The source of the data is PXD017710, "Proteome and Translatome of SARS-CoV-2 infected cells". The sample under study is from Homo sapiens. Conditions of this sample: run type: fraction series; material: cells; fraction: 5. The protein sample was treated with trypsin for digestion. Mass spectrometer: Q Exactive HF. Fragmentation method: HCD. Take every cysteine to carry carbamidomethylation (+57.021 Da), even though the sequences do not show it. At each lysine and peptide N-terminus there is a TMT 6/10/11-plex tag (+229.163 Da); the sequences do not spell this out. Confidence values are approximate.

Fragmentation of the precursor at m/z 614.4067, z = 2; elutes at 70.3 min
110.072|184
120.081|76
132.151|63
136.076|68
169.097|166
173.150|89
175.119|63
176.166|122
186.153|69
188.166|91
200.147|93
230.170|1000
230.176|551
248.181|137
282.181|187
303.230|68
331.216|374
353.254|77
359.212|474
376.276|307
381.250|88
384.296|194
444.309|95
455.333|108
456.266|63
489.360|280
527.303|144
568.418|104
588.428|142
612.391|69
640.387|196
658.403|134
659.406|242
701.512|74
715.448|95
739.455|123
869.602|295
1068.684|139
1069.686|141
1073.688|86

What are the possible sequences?
EPALVLK
Confidence: 99%

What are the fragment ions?
230.170: whole tag | 282.181: internal-PAL | 331.216: a_1 | 359.212: b_1 | 376.276: y_1 | 381.250: internal-PALV | 456.266: b_2 | 489.360: y_2 | 527.303: b_3 | 588.428: y_3 | 612.391: a_4 | 640.387: b_4 | 701.512: y_4 | 739.455: b_5 | 869.602: y_6

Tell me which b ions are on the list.
b1, b2, b3, b4 and b5.

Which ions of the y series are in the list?
y1, y2, y3, y4 and y6.